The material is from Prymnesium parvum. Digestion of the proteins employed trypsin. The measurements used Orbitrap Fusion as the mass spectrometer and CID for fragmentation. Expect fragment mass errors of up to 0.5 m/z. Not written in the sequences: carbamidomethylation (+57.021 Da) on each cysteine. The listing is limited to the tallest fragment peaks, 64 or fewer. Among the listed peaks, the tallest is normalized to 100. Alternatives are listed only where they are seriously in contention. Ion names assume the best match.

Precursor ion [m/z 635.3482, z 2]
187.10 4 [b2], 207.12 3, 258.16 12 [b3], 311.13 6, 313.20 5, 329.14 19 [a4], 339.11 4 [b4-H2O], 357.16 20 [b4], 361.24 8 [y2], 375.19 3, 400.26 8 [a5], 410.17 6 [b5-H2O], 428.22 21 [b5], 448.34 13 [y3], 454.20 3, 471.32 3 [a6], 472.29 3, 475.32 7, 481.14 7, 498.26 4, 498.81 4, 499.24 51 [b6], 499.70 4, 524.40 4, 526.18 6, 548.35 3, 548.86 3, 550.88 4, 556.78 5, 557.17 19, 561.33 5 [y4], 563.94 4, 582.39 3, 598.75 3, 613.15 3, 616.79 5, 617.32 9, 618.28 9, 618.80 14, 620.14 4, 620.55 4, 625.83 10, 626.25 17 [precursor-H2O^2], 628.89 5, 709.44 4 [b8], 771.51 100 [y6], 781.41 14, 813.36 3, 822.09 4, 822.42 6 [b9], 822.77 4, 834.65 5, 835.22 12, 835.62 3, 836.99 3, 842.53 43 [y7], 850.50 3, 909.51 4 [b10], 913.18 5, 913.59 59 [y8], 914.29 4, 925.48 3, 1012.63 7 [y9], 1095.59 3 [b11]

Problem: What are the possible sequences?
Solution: ADAVAAPLLSWR
P(correct): 99%

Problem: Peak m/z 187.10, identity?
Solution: m/z 187.10 is identified as b2, representing the first 2 residues (AD), charge 1+.

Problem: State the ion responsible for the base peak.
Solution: Ion: y6. m/z: 771.51. Corresponds to the last 6 residues (PLLSWR), charge 1+.